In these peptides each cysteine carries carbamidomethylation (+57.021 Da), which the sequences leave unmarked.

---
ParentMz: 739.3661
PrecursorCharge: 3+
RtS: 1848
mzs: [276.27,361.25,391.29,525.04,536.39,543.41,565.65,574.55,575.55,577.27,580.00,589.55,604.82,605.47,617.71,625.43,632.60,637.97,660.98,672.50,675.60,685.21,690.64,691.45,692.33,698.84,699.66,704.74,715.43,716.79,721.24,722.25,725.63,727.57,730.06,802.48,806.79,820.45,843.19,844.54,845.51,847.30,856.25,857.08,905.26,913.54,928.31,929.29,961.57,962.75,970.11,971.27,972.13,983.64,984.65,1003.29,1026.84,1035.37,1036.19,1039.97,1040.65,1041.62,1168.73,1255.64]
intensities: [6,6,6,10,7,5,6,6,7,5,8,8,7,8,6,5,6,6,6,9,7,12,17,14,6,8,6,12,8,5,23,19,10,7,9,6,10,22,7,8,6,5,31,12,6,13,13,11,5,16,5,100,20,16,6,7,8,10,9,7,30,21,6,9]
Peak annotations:
* 361.25 = y3+ +TIK
* 691.45 = y6+ +CGI
* 820.45 = y7+ +E
* 983.64 = y8+ +Y
* 1040.65 = y9+ +G
* 1168.73 = y10+ +Q
* 1255.64 = y11+ +S
* 806.79 = y14++ +KEV
* 856.25 = y15++ +V
* 913.54 = y16++ +D
* 971.27 = y17++ +D
* 276.27 = b2+ +FK
* 391.29 = b3+ +D
* 605.47 = b5+ +DV
* 961.57 = b8+ +KEV
* 525.04 = b9++ +S
* 698.84 = b12++ +QGY
* 928.31 = b16++
* 802.48 = y7-H2O+
* 715.43 = b6-H2O+
* 844.54 = b7-H2O+
* 580.00 = b10-H2O++
* 970.11 = b17-H2O++
* 1035.37 = y18++ or b18++
* 692.33 = y6+ iso1
* 984.65 = y8+ iso1
* 1041.62 = y9+ iso1
Sequence: FKDDVKEVSQGYECGITIK
Chance of being right: 0.99
PTMs: only the fixed ones
Monoisotopic mass: 2215.0831 Da
Intensity explained: 54%
Backbone bonds with an ion: 11 of 18
Protein: Translation initiation factor IF-2 (infB, P17889)
Measured neutral mass: 2215.076 Da
Stretches of unproven order: F1-K2, K6-V8, C14-I16, T17-K19

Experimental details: organism=Bacillus subtilis subsp. subtilis str. 168. Experimental condition: strain: 168 trp+; material: cells (intracellular proteins); extract: Arg-C digest; method: LTQ Orbitrap Elite, CID. Spectra were acquired by CID fragmentation. Fragment masses are of low resolution, good to about 0.5 m/z.